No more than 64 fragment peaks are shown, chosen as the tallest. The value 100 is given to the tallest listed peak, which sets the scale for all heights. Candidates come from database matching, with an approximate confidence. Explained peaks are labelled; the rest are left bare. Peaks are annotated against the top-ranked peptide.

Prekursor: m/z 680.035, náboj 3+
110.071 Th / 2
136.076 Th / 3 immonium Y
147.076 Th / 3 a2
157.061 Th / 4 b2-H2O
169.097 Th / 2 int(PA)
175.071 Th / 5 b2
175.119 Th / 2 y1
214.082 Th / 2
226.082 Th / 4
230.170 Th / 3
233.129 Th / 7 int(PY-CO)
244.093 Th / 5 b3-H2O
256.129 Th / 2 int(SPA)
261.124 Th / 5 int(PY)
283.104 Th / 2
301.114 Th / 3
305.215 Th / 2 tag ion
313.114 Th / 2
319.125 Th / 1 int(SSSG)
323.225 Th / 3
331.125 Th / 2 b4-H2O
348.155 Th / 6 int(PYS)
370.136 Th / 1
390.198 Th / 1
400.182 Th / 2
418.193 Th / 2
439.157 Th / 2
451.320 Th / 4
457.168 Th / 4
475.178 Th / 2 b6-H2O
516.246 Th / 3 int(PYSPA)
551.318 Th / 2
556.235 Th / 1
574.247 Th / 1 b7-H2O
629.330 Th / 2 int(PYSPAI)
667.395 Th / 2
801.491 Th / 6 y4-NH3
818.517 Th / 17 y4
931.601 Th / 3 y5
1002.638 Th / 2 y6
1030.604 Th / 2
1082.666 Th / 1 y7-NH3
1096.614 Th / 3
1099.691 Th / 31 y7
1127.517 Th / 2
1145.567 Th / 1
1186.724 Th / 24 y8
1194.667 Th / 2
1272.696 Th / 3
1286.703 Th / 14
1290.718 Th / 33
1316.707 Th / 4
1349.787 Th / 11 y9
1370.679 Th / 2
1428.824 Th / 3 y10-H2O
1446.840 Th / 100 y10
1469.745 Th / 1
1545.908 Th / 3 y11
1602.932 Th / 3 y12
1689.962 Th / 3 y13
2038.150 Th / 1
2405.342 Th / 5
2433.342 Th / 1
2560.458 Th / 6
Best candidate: SSSSSGVPYSPAIPNK[TMTpro]R
Probability: 99%
Other candidates: none close
Modified residues: a TMTpro tag on K16
Molecular formula: C82[13C]7H145N23[15N]2O29
Calculated mass: 2037.0816 Da
Bonds covered: 12 of 16
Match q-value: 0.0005
Species: Rattus norvegicus
Neutral mass: 2037.083 Da

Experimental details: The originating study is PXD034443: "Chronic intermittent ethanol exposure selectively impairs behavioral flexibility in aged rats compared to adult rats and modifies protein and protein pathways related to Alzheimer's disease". The specimen is from Rattus norvegicus. Proteolysis: trypsin. Acquisition was done on Q Exactive HF.